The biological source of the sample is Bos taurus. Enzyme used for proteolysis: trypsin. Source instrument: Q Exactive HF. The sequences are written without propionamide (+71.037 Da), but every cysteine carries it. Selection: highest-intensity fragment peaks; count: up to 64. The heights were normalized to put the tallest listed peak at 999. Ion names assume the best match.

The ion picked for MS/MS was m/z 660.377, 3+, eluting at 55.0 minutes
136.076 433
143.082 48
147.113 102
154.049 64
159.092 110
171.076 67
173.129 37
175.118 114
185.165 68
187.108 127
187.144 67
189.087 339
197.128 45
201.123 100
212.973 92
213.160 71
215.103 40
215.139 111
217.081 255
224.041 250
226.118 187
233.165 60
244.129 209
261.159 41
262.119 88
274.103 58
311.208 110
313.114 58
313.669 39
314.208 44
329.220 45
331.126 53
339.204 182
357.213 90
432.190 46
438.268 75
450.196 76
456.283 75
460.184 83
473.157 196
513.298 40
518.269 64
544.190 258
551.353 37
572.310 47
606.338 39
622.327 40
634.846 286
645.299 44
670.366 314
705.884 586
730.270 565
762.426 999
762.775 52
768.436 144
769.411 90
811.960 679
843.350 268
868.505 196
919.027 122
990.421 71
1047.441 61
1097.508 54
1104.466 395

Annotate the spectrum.
m/z 175.118: y1
m/z 572.310: y6
m/z 768.436: y8
m/z 513.298: y10^2+
m/z 634.846: y12^2+
m/z 670.366: y13^2+
m/z 705.884: y14^2+
m/z 762.426: y15^2+
m/z 811.960: y16^2+
m/z 868.505: y17^2+
m/z 919.027: y18^2+
m/z 143.082: b2
m/z 244.129: b3
m/z 357.213: b4
m/z 456.283: b5
m/z 226.118: b3-H2O
m/z 339.204: b4-H2O
m/z 438.268: b5-H2O
m/z 551.353: b6-H2O
m/z 329.220: a4
m/z 185.165: internal-LV-CO
m/z 187.144: internal-TL-CO
m/z 197.128: internal-PV
m/z 213.160: internal-LV
m/z 215.139: internal-TL
m/z 314.208: internal-TLV
m/z 159.092: imm(W)

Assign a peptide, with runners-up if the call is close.
AATLVLAAGWTRPVPAAASR - high

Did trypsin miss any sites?
Count: 0.